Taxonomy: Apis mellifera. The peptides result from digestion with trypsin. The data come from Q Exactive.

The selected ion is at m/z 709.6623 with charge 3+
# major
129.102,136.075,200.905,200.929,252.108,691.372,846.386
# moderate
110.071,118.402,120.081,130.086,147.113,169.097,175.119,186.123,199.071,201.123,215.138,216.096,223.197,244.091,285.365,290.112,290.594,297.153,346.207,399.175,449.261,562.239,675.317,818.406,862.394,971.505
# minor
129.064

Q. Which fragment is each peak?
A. 147.113 (y(1) +K) | 346.207 (y(3) +AQ) | 862.394 (y(7)) | 252.108 (b(2) +NH) | 399.175 (b(3) +F) | 562.239 (b(4) +Y) | 675.317 (b(5) +I) | 846.386 (b(7) +GN) | 129.102 (y(1)-H2O) | 130.086 (y(1)-NH3) | 110.071 (imm. H) | 120.081 (imm. F) | 136.075 (imm. Y)

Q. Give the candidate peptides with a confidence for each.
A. NHFYIGNYQQC(+57.02)INEAQK
Assignment confidence: secure, 99%
Other possibilities: none found